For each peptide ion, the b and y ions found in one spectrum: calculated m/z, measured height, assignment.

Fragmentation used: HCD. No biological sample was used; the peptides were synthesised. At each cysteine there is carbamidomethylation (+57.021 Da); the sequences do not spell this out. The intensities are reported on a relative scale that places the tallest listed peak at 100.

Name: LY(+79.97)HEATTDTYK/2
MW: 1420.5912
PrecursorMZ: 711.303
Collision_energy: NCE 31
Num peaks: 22
147.1128 38 y1
310.1761 30 y2
357.1210 18 b2
411.2238 33 y3
494.1799 36 b3
506.1946 5 b8²⁺
526.2507 6 y4
533.2460 100 y9²⁺
556.7184 2 b9²⁺
623.2225 29 b4
627.2985 11 y5
654.7608 44 y10²⁺
694.2596 25 b5
728.3461 20 y6
795.3073 6 b6
799.3832 42 y7
928.4258 47 y8
1011.3819 27 b8
1065.4847 27 y9
1112.4296 10 b9
1275.4929 2 b10
1308.5144 5 y10

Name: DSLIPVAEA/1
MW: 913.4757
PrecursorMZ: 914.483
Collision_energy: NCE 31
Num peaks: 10
203.0663 3 b2
219.0975 2 y2
290.1347 17 y3
316.1503 36 b3
389.2031 3 y4
429.2344 8 b4
486.2558 100 y5
526.2871 3 b5
599.3399 3 y6
696.3926 1 b7

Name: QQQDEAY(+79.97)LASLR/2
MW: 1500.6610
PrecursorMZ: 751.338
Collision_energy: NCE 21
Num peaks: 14
175.1190 39 y1
257.1244 32 b2
288.2030 13 y2
375.2350 96 y3
385.1830 8 b3
446.2722 56 y4
559.3562 92 y5
623.2792 49 y10²⁺
629.2526 10 b5
802.3859 89 y6
873.4230 100 y7
1002.4656 31 y8
1117.4926 79 y9
1245.5511 11 y10

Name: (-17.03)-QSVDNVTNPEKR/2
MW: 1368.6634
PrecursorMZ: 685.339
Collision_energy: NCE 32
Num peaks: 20
175.1190 17 y1
199.0713 1 b2
298.1397 11 b3
303.2139 28 y2
372.7036 3 y6²⁺
413.1667 20 b4
422.2378 4 y7²⁺
432.2565 3 y3
479.2592 22 y8²⁺
527.2096 28 b5
529.3093 58 y4
536.7727 14 y9²⁺
586.3069 4 y10²⁺
598.2831 4 b11²⁺
626.2780 34 b6
643.3522 33 y5
744.3999 100 y6
843.4683 22 y7
957.5112 11 y8
1072.5382 9 y9

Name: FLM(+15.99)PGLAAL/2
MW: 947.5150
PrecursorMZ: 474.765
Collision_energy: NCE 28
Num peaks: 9
132.1019 100 y1
203.1390 51 y2
261.1598 8 b2
408.1952 21 b3
541.3344 10 y6
562.2694 7 b5
675.3535 34 b6
746.3906 42 b7
817.4277 21 b8

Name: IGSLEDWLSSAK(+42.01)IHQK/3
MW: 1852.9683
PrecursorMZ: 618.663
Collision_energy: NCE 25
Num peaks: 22
171.1128 11 b2
258.1448 5 b3
275.1714 2 y2
412.2303 4 y3
427.2481 2 y7²⁺
470.7642 4 y8²⁺
500.2715 1 b5
525.3143 2 y4
527.3062 2 y9²⁺
620.3458 5 y10²⁺
677.8593 11 y11²⁺
695.4199 3 y5
742.3806 29 y12²⁺
766.4570 2 y6
790.4094 1 b14²⁺
798.9227 13 y13²⁺
801.3777 4 b7
842.4387 48 y14²⁺
853.4890 5 y7
870.9494 100 y15²⁺
940.5211 11 y8
1053.6051 3 y9

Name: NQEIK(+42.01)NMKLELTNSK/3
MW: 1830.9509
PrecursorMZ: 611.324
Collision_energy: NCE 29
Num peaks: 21
147.1128 10 y1
234.1448 14 y2
243.1088 45 b2
348.1878 10 y3
372.1514 18 b3
449.2354 20 y4
466.7742 7 y8²⁺
532.2944 7 y9²⁺
562.3195 24 y5
589.3159 27 y10²⁺
674.3687 84 y11²⁺
691.3621 26 y6
692.3687 7 b11²⁺
730.9107 100 y12²⁺
769.3839 2 b6
795.4320 94 y13²⁺
804.4462 31 y7
932.5411 10 y8
1063.5817 5 y9
1177.6245 11 y10
1347.7301 2 y11

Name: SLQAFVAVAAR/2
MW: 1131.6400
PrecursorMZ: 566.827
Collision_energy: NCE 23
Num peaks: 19
175.1190 3 y1
201.1234 33 b2
246.1561 12 y2
317.1932 27 y3
329.1819 44 b3
400.2191 39 b4
416.2616 27 y4
466.7693 88 y9²⁺
487.2987 67 y5
523.3113 5 y10²⁺
547.2875 22 b5
586.3671 70 y6
646.3559 17 b6
717.3930 12 b7
733.4355 79 y7
804.4727 100 y8
816.4614 6 b8
887.4985 5 b9
932.5312 46 y9